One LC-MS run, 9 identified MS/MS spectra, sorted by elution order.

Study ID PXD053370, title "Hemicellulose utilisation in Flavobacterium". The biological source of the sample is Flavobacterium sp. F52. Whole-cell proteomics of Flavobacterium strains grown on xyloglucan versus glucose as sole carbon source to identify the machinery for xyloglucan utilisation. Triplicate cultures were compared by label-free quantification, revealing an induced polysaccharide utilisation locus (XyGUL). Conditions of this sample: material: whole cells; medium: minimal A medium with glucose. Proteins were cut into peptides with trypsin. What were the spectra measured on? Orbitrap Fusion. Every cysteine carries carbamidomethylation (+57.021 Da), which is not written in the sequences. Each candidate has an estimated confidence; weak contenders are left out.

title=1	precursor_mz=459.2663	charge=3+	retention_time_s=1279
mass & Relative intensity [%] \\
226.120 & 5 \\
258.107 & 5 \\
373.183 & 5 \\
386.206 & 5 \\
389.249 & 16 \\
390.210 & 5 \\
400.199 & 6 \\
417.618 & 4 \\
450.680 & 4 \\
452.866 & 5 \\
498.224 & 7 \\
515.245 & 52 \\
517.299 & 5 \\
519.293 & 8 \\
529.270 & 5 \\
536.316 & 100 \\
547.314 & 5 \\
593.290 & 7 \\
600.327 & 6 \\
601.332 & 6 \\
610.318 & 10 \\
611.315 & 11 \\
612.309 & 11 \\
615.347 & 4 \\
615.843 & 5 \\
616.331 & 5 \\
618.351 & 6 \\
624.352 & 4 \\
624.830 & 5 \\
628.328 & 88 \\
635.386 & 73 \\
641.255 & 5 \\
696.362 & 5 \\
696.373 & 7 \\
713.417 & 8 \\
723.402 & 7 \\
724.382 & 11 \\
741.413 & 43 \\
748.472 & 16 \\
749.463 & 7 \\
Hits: {"KQEELLVFNKK": "99%"}
Elemental formula: C63H106N16O18
Intensity explained: 78%
Cleavages seen: 8 of 10
Measured neutral mass: 1374.777 Da
Order not shown by the fragments: Q2-E3, N9-K10
Annotation:
389.249,y3
536.316,y4
635.386,y5
748.472,y6
624.352,y10^2+
386.206,b3
515.245,b4
628.328,b5
741.413,b6
615.347,b10^2+
519.293,y4-NH3
615.843,y10-NH3^2+
610.318,b5-H2O
723.402,b6-H2O
724.382,b6-NH3
713.417,a6
258.107,int. QE
390.210,int. FNK

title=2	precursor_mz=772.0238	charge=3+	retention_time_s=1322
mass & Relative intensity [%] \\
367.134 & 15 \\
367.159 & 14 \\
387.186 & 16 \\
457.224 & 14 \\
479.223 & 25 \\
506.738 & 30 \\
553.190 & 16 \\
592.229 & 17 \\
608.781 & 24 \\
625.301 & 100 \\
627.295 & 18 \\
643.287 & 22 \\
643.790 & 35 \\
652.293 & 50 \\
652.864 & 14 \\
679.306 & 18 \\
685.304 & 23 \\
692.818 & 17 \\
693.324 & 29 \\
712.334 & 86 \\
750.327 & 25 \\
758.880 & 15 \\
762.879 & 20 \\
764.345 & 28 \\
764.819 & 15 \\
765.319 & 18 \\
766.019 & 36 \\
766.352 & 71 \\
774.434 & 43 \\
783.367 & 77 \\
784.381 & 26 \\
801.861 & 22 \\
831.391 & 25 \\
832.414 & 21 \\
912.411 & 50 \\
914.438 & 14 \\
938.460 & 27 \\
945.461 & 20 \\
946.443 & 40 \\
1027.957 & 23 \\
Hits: {"FIEKEYQYDSVEASPESHR": "90%"}
Elemental formula: C102H148N26O36
Intensity explained: 57%
Cleavages seen: 8 of 18
Measured neutral mass: 2313.050 Da
Order not shown by the fragments: F1-I2, E3-Q7, Y8-D9, P15-R19
Annotation:
625.301,y5
712.334,y6
783.367,y7
912.411,y8
685.304,y17^3+
938.460,b7
608.781,b9^2+
652.293,b10^2+
766.352,b12^2+
801.861,b13^2+
643.287,b10-H2O^2+
643.790,b10-NH3^2+
692.818,b11-H2O^2+
693.324,b11-NH3^2+
766.019,prec-H2O^3+
387.186,int. EKE

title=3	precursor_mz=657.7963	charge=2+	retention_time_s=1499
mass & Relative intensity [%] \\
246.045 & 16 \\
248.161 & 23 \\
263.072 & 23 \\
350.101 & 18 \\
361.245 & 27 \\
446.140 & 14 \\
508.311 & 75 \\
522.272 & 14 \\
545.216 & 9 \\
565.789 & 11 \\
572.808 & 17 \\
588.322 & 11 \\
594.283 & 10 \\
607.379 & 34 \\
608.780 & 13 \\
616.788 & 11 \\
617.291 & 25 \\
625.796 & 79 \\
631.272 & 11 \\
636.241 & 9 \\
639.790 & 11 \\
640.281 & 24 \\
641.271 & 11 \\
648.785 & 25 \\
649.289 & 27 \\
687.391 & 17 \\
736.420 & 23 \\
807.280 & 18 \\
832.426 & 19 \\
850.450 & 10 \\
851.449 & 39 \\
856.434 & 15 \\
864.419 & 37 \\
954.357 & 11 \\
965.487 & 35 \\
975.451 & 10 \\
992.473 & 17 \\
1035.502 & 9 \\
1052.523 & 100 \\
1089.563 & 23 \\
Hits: {"DM[+15.9949]SNDEVFITK": "99%"}
Elemental formula: C55H87N13O22S
Intensity explained: 62%
Cleavages seen: 8 of 10
Measured neutral mass: 1313.578 Da
Order not shown by the fragments: D1-M2, T10-K11
Annotation:
248.161,y2
361.245,y3
508.311,y4
607.379,y5
736.420,y6
851.449,y7
965.487,y8
1052.523,y9
263.072,b2
350.101,b3
807.280,b7
954.357,b8
1035.502,y9-NH3
446.140,b4-H2O
625.796,prec-CH4SO^2+
648.785,prec-H2O^2+
649.289,prec-NH3^2+

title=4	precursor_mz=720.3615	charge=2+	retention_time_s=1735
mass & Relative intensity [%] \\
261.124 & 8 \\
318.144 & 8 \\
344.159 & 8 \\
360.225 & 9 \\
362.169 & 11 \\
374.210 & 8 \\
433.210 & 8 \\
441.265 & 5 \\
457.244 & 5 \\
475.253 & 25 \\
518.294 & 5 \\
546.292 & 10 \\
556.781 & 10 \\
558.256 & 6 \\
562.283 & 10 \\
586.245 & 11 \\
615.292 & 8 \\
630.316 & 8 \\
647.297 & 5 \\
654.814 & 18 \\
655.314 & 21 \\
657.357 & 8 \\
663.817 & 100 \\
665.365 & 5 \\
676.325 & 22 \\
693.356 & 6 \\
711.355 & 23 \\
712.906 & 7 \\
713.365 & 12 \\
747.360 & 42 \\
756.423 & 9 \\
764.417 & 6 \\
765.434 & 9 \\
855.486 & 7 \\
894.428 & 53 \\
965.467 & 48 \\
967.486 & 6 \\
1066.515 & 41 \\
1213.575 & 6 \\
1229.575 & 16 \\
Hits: {"LPYTAFANSDNVK": "99%"}
Elemental formula: C65H98N16O21
Intensity explained: 81%
Cleavages seen: 10 of 12
Measured neutral mass: 1438.708 Da
Order not shown by the fragments: N11-K13
Annotation:
360.225,y3
562.283,y5
676.325,y6
747.360,y7
894.428,y8
1066.515,y10
1229.575,y11
615.292,y11^2+
663.817,y12^2+
374.210,b3
475.253,b4
546.292,b5
693.356,b6
965.467,b9
654.814,y12-H2O^2+
457.244,b4-H2O
518.294,a5
665.365,a6
711.355,prec-H2O^2+
261.124,int. PY
344.159,int. PYT-H2O
362.169,int. PYT
433.210,int. PYTA
655.314,y12-H2O^2+ 13C

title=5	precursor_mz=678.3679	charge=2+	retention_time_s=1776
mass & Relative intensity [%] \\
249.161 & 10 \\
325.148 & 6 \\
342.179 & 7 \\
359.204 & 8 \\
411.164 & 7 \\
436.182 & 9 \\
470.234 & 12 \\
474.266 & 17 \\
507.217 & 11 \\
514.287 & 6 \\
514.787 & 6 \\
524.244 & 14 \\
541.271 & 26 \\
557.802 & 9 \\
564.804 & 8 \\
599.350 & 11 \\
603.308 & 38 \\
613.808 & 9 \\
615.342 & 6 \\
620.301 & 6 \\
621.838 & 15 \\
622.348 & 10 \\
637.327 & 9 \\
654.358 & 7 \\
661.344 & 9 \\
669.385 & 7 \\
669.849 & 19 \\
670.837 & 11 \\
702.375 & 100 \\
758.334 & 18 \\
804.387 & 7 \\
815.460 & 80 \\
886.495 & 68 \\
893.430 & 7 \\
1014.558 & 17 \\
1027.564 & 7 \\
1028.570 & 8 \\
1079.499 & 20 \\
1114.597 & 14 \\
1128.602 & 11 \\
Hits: {"LNNQAIVEAVER": "99%"}
Elemental formula: C57H98N18O20
Intensity explained: 66%
Cleavages seen: 7 of 11
Measured neutral mass: 1354.721 Da
Order not shown by the fragments: L1-N2, A9-R12
Annotation:
474.266,y4
603.308,y5
702.375,y6
815.460,y7
886.495,y8
1014.558,y9
1128.602,y10
564.804,y10^2+
342.179,b3
470.234,b4
541.271,b5
654.358,b6
325.148,b3-NH3
524.244,b5-NH3
637.327,b6-NH3
669.849,prec-NH3^2+

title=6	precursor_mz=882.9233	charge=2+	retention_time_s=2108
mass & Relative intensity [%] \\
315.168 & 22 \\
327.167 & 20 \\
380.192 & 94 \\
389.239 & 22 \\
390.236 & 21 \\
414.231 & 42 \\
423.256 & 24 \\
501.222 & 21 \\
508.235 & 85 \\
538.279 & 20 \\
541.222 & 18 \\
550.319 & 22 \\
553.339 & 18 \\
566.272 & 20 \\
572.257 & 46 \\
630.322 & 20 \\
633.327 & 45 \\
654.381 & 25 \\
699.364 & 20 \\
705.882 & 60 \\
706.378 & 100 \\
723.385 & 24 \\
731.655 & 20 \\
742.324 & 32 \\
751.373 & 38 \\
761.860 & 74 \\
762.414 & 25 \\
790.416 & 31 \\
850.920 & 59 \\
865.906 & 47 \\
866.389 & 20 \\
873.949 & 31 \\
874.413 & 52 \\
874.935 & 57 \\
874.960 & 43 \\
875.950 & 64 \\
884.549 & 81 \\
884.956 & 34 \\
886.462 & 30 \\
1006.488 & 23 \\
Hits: {"LEHWGDLYTNITM[+15.9949]R": "90%"}
Elemental formula: C78H117N21O24S
Intensity explained: 23%
Cleavages seen: 4 of 13
Measured neutral mass: 1763.832 Da
Order not shown by the fragments: L1-E2, G5-Y8, T9-R14
Annotation:
751.373,y6
761.860,y12^2+
380.192,b3
566.272,b4
538.279,a4
850.920,prec-CH4SO^2+
874.413,prec-NH3^2+
Further peaks fit a co-eluting peptide: EIEEATSLEMPM[+15.9949]LEK (2+), giving y3 389.239, b4 501.222, b5 572.257, y5 633.327, y8 1006.488

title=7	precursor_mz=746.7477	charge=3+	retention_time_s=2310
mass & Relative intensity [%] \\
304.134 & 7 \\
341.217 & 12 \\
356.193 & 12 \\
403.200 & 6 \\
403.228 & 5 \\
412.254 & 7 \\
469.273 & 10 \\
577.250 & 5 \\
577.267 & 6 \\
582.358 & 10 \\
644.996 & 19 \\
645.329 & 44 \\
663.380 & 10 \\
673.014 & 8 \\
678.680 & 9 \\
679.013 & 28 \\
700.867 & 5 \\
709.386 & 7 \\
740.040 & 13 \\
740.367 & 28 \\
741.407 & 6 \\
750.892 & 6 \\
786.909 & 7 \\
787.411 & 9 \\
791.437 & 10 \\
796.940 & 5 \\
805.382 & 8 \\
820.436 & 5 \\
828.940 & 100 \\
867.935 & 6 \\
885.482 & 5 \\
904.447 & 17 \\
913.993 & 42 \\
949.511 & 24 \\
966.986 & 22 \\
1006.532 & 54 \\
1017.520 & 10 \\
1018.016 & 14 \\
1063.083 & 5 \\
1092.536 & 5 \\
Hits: {"ILNAGIPVM[+15.9949]GHLGLTPQSIYK": "90%"}
Elemental formula: C102H168N26O28S
Intensity explained: 48%
Cleavages seen: 6 of 20
Measured neutral mass: 2237.221 Da
Order not shown by the fragments: P7-K21
Annotation:
828.940,y15^2+
885.482,y16^2+
913.993,y17^2+
949.511,y18^2+
1006.532,y19^2+
1063.083,y20^2+
341.217,b3
412.254,b4
469.273,b5
582.358,b6
796.940,y15-CH4SO^2+
304.134,int. VM[+15.9949]G
356.193,int. LNAG

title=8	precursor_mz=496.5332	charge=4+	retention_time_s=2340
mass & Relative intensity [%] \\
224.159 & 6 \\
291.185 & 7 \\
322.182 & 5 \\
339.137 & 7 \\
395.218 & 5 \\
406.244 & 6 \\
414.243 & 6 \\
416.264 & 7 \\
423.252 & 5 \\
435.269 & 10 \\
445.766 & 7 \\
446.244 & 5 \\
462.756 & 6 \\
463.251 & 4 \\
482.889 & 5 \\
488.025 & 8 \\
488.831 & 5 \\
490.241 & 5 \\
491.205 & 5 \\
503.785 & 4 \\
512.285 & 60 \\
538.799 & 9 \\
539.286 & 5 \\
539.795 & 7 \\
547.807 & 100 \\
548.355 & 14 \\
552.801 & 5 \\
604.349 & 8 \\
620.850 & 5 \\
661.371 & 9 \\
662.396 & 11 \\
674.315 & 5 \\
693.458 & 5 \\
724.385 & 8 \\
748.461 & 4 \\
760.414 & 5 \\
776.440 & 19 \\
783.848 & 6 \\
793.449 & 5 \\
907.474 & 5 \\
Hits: {"AIHILNNLAVDLDHLRR": "99%"}
Elemental formula: C87H147N29O24
Intensity explained: 63%
Cleavages seen: 8 of 16
Measured neutral mass: 1982.104 Da
Order not shown by the fragments: A1-I4, D11-D13, H14-R17
Annotation:
291.185,y4^2+
462.756,y7^2+
512.285,y8^2+
547.807,y9^2+
604.349,y10^2+
661.371,y11^2+
435.269,b4
548.355,b5
662.396,b6
776.440,b7
907.474,y7-NH3
538.799,y9-H2O^2+

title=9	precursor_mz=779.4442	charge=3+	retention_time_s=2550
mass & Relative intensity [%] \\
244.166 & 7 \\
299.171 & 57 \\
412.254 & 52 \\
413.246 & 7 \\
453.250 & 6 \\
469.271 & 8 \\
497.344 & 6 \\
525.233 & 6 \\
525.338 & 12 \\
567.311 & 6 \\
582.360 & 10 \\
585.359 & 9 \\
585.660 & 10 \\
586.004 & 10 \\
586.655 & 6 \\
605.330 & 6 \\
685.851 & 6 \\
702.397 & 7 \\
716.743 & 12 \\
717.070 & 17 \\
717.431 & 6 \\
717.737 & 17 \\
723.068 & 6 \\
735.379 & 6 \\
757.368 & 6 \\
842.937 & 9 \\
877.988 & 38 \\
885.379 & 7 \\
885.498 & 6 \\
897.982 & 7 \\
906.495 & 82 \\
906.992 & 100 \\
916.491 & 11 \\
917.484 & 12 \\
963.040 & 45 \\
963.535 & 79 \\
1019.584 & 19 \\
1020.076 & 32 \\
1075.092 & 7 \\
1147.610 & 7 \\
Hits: {"VAQIIGPVVDVVFNGKDVELPK": "90%"}
Elemental formula: C108H178N26O31
Intensity explained: 71%
Cleavages seen: 7 of 21
Measured neutral mass: 2335.311 Da
Order not shown by the fragments: V1-Q3, P7-N14, G15-D17, V18-L20, P21-K22
Annotation:
244.166,y2
585.359,y5
885.498,y8
877.988,y16^2+
906.495,y17^2+
963.040,y18^2+
1019.584,y19^2+
299.171,b3
412.254,b4
525.338,b5
582.360,b6
897.982,y17-NH3^2+
1075.092,y20-NH3^2+
497.344,a5
906.992,y17^2+ 13C
963.535,y18^2+ 13C